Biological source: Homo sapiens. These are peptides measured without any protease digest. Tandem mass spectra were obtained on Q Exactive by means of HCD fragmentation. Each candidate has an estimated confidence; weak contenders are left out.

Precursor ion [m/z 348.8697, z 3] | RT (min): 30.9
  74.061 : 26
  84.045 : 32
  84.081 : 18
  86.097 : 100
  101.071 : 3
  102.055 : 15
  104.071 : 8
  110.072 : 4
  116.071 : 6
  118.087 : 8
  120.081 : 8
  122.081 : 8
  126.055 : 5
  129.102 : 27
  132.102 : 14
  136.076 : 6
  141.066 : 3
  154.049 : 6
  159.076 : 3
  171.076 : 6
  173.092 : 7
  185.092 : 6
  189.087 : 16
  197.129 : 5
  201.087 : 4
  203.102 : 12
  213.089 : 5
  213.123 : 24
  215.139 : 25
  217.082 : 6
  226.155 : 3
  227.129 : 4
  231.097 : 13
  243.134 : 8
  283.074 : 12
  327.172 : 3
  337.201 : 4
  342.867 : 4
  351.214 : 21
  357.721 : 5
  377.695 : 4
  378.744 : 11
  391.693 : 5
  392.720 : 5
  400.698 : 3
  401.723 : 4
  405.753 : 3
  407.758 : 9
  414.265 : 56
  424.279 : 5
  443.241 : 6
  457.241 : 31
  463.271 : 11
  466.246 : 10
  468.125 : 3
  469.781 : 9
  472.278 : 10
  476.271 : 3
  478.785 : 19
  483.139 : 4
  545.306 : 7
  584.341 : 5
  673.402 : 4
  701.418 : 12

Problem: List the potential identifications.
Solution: TELPKKTEV
Match confidence: very high

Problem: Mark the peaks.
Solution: 86.097 (immonium L/I), 84.045 (immonium E-18), 74.061 (a1), 351.214 (y6(2+)), 84.081 (immonium K-17), 102.055 (immonium E), 231.097 (b2), 701.418 (y6), 203.102 (a2), 463.271 (y8-18(2+)), 472.278 (y8(2+)), 407.758 (y7(2+)), 118.087 (y1), 213.089 (b2-18), 584.341 (int. PKKTE), 342.867 (precursor-18(3+)), 476.271 (y4)

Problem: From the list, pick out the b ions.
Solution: b2.